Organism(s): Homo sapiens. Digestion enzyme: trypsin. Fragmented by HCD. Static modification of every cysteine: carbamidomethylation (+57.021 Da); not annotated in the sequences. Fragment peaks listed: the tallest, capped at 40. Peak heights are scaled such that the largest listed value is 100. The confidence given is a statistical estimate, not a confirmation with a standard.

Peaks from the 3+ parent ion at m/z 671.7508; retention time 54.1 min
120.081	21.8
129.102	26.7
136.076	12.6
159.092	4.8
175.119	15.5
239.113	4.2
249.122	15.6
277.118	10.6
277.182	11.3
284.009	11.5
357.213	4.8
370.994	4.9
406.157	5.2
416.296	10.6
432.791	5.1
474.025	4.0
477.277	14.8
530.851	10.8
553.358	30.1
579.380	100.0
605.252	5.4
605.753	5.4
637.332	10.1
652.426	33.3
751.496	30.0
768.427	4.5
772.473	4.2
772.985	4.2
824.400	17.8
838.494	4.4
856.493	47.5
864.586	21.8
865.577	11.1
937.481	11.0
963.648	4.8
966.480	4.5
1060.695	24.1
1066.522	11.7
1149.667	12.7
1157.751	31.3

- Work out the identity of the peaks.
  159.092 → imm. W
175.119 → y1
277.182 → y4++
357.213 → b3
416.296 → y3
432.791 → y7++
477.277 → b8++
530.851 → y9++
553.358 → y4
579.380 → y10++
652.426 → y5
751.496 → y6
772.473 → y13++
838.494 → b7-H2O
856.493 → b7
864.586 → y7
963.648 → y8
1060.695 → y9
1149.667 → b10
1157.751 → y10

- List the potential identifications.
  KLDLWSLPPVLVVHLKR (0.99)

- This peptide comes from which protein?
  Ubiquitin carboxyl-terminal hydrolase 15 (USP15, Q9Y4E8), residues 821 to 837.

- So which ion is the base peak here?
  The ion observed at m/z 579.380 is y10++. It represents the last 10 residues (PPVLVVHLKR), charge 2+.